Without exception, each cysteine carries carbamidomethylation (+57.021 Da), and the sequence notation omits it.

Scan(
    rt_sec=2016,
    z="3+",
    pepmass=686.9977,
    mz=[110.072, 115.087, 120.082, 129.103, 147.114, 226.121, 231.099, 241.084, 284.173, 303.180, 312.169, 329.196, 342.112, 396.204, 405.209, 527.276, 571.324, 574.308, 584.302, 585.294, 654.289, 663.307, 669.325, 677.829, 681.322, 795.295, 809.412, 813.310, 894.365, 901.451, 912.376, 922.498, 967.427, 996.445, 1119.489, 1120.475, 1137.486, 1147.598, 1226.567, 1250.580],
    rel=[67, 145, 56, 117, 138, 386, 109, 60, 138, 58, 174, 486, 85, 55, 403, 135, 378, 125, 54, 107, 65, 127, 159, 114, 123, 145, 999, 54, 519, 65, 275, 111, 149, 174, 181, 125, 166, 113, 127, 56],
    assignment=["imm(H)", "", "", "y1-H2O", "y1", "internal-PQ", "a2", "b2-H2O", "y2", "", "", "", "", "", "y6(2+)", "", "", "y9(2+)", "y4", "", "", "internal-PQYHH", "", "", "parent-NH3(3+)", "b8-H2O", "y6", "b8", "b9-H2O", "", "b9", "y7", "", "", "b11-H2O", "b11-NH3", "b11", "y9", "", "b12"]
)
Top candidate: EEGSGSHEVPQLPQYHHK, 90%
Chemical formula: C89H131N27O30
Calculated mass: 2057.9555 Da
Mass error: +7.6 ppm
Matched intensity: 64%
Bond coverage: 7 of 17
Species: Homo sapiens
Precursor neutral mass: 2057.971 Da
Order taken from the database: E1-E8, P10-Q11, P13-Q14, Y15-H16

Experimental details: The sample derives from Homo sapiens. The fragmentation method was HCD.